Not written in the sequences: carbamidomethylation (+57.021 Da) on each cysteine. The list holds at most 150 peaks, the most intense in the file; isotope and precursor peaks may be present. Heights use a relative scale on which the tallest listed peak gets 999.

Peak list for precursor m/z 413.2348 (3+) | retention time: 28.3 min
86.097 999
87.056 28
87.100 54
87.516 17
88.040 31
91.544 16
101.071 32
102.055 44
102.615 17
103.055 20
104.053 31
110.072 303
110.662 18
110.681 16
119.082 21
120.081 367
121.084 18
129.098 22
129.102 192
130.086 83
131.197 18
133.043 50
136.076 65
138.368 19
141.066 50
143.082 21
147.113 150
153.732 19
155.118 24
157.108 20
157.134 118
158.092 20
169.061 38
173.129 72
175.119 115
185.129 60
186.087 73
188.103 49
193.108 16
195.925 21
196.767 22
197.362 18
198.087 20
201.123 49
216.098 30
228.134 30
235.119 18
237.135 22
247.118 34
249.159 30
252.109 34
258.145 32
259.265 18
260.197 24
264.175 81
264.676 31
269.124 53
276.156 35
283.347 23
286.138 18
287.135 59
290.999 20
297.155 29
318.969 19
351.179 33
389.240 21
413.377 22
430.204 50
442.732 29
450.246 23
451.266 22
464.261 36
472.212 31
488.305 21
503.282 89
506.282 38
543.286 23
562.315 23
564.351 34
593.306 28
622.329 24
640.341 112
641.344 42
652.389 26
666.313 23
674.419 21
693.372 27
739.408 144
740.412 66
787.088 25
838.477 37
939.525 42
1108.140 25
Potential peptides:
1. IANTVVHNLEK [99%]
Mods: none
Monoisotopic mass: 1236.6826 Da
Cleavages seen: 9 of 10
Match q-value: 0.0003
Taxon: Dicentrarchus labrax
Precursor neutral mass: 1236.683 Da
Ions assigned: 86.097 Imm-L/I | 110.072 Imm-H | 129.102 y1-H2O | 147.113 y1 | 739.408 y6 | 157.134 a2 | 640.341 y5 | 503.282 y4 | 130.086 y1-NH3 | 186.087 int(AN) | 173.129 int(TV-CO) | 740.412 y6 isotope | 185.129 b2 | 287.135 int(ANT) | 87.100 Imm-L/I isotope | 269.124 int(ANT-H2O) | 188.103 int(NT-CO) | 201.123 int(TV) | 102.055 Imm-E | 641.344 y5 isotope | 939.525 y8 | 838.477 y7 | 464.261 int(VHNL) | 276.156 y2 | 252.109 int(HN) | 351.179 int(VHN) | 258.145 y2-H2O | 216.098 int(NT) | 228.134 int(NL) | 87.056 Imm-N | 622.329 y5-H2O | 450.246 int(VVHN) | 237.135 int(VH) | 389.240 y3 | 198.087 int(NT-H2O) | 158.092 int(AN-CO)

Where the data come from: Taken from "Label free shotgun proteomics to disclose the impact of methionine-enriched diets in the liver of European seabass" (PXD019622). Species: Dicentrarchus labrax. The peptides come from proteins digested with trypsin. Run on Q Exactive.